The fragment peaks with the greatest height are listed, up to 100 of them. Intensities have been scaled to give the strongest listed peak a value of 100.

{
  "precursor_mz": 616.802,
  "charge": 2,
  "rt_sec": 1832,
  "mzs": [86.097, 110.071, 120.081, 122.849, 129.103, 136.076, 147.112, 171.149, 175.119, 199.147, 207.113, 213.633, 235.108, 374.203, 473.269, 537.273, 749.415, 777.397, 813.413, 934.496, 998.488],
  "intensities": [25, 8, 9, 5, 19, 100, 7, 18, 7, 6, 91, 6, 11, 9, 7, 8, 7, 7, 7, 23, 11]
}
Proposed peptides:
1. AYGGAYIVM[Oxidation]GSK, probability 90%
Mods: oxidation on M9; Chemical formula: C55H85N13O17S; Stretches of unproven order: A1-Y2, G3-A5, Y6-I7, V8-S11
Fragment ions: immonium L/I (86.097) | y1-H2O (129.103) | immonium Y (136.076) | y1 (147.112) | a2 (207.113) | b2 (235.108) | y4-CH4SO (374.203) | y5-CH4SO (473.269) | y5 (537.273) | y7-CH4SO (749.415) | b8-H2O (777.397) | y7 (813.413) | y10-CH4SO (934.496) | y10 (998.488)

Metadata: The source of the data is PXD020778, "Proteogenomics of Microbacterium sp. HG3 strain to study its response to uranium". The sample comes from Microbacterium sp. Recorded for this sample: strain: HG3. The peptides come from proteins digested with trypsin. Recorded on Q Exactive HF.